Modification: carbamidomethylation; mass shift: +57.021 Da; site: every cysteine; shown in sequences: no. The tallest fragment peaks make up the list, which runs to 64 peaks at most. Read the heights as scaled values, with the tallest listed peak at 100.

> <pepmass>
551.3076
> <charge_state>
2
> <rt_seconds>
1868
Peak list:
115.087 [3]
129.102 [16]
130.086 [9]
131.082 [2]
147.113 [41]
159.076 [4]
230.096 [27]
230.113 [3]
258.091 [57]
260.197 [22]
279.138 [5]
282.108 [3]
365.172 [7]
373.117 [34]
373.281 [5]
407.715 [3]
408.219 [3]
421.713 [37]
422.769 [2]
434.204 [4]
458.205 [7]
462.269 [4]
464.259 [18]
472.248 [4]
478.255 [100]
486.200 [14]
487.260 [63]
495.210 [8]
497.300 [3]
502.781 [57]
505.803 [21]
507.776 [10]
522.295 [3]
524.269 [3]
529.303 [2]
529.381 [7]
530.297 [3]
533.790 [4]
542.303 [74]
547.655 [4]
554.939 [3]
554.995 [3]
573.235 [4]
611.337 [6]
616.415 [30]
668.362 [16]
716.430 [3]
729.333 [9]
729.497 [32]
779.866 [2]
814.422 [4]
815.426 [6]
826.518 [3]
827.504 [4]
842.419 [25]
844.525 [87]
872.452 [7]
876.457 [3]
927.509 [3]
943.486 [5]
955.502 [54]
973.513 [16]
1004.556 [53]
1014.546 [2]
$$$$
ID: PCDISRILK 99%
Molecular formula: C47H84N14O14S
Calculated mass: 1100.6012 Da
Error: -0.5 ppm
Share of listed intensity explained: 77%
Observed mass: 1100.601 Da
Marked peaks: 129.102 y1-H2O+; 130.086 y1-NH3+; 147.113 y1+; 230.096 a2+; 258.091 b2+; 260.197 y2+; 365.172 b6++; 373.117 b3+; 373.281 y3+; 421.713 b7++; 422.769 y7++; 458.205 a4+; 472.248 int. DISR; 478.255 b8++; 486.200 b4+; 502.781 y8++; 529.381 y4+; 542.303 p-H2O++; 573.235 b5+; 616.415 y5+; 729.333 b6+; 729.497 y6+; 814.422 a7+; 826.518 y7-H2O+; 827.504 y7-NH3+; 842.419 b7+; 844.525 y7+; 927.509 a8+; 955.502 b8+; 1004.556 y8+

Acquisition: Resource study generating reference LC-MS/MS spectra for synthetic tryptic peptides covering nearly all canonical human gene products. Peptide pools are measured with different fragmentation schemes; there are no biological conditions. Recorded for this sample: run type: standard. Fragmentation = HCD. Source: synthetic peptides.